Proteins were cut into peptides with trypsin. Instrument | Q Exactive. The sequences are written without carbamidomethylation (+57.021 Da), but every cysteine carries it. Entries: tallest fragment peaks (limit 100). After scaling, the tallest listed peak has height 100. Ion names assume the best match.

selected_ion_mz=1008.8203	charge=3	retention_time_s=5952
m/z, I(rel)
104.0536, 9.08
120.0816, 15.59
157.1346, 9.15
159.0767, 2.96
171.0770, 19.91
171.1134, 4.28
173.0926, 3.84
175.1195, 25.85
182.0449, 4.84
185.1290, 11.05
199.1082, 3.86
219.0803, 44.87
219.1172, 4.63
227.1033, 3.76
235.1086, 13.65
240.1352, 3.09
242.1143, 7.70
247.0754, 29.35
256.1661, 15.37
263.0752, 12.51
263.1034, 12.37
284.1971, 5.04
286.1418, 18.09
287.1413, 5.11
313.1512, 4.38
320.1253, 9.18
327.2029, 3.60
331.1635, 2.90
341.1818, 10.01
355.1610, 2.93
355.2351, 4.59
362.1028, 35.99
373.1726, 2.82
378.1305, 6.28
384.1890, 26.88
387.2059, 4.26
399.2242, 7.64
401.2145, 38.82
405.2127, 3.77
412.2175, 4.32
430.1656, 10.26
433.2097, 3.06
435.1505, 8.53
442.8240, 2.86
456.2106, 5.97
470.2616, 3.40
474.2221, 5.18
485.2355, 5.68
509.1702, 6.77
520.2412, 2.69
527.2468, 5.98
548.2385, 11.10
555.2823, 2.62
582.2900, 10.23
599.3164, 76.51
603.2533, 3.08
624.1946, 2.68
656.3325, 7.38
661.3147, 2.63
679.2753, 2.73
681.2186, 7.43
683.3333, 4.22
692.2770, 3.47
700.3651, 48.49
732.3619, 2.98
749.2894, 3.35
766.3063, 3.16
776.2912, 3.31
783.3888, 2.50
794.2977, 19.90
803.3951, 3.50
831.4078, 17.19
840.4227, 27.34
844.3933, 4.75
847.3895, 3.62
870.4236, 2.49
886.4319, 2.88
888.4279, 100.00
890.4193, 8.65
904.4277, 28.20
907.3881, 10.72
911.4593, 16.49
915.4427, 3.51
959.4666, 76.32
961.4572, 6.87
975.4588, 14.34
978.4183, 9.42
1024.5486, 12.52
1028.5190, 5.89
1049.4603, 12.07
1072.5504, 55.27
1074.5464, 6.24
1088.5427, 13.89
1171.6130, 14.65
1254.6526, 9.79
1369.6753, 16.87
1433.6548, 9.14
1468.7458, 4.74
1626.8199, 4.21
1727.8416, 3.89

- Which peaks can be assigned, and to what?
  immonium M 104.0536, immonium F 120.0816, int(LA-CO) 157.1346, int(TG) 159.0767, int(GL) 171.1134, int(AT) 173.0926, y1 175.1195, int(LA) 185.1290, int(TP) 199.1082, a2 219.0803, int(PE) 227.1033, int(DF-CO) 235.1086, b2 247.0754, int(LAA) 256.1661, int(DF) 263.1034, int(GLL) 284.1971, int(DGL) 286.1418, int(FDG) 320.1253, int(AALA) 327.2029, int(ATGT) 331.1635, int(GLLA) 355.2351, b3 362.1028, int(GTVD) 373.1726, int(DFD) 378.1305, y3-NH3 384.1890, int(DGLL) 399.2242, y3 401.2145, int(FDGL) 433.2097, int(DFDG) 435.1505, y4-NH3 485.2355, b4 509.1702, y5-NH3 582.2900, y5 599.3164, b5 624.1946, b6 681.2186, y6-NH3 683.3333, y6 700.3651, a7 766.3063, b7-H2O 776.2912, b7 794.2977, y7 831.4078, y8-H2O 870.4236, y8 888.4279, b8 907.3881, y9 959.4666, b9 978.4183, b10 1049.4603, y10 1072.5504, y11 1171.6130, y12-CH4SO 1254.6526, y13-CH4SO 1369.6753, y14-CH4SO 1468.7458, y16-CH4SO 1626.8199

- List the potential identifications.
  DMDFDGLLAALATGTVDM(+15.99)VLAGMTPTPER - 99%